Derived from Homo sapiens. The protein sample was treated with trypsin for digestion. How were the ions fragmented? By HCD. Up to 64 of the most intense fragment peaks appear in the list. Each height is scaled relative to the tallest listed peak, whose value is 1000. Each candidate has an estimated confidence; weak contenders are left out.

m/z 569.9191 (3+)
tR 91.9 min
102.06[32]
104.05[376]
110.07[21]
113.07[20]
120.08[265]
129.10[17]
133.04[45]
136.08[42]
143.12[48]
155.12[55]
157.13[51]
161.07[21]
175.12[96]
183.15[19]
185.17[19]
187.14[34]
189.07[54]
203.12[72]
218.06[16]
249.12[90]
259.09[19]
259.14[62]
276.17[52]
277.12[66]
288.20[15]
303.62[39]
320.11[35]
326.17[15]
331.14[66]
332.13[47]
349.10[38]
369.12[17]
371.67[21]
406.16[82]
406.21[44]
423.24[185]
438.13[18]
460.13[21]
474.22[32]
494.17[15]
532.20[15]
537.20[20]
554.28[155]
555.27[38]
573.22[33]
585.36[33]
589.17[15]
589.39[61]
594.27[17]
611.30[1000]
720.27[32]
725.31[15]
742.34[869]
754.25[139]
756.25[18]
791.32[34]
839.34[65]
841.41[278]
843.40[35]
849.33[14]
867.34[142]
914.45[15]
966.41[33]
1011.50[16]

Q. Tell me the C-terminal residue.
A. Arginine, symbol R.

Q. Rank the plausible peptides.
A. FEEMC[Carbamidomethyl]GLVMGMFTR (near certain, 99%)

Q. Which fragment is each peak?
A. 102.06 (imm. E); 104.05 (imm. M); 120.08 (imm. F); 133.04 (imm. C(cam)); 161.07 (internal MG-CO); 175.12 (y1); 189.07 (internal MG); 218.06 (internal C[Carbamidomethyl]G); 249.12 (a2); 259.09 (internal EE); 259.14 (y2-NH3); 276.17 (y2); 277.12 (b2); 320.11 (internal MGM); 331.14 (internal C[Carbamidomethyl]GL); 349.10 (internal MC[Carbamidomethyl]G); 371.67 (y6++); 406.16 (b3); 406.21 (y3-NH3); 423.24 (y3); 537.20 (b4); 554.28 (y4); 594.27 (y5-NH3); 611.30 (y5); 725.31 (y6-NH3); 742.34 (y6); 754.25 (b6); 839.34 (a7); 841.41 (y7); 849.33 (b7-H2O); 867.34 (b7); 966.41 (b8)

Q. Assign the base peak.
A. At m/z 611.30 the ion is y5, which denotes the last 5 residues (GMFTR), charge 1+.

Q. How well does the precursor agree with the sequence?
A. The calculated value is m/z 569.9169, and the resulting error is +3.9 ppm.

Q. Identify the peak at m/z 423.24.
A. m/z 423.24 = y3; the last 3 residues (FTR), charge 1+.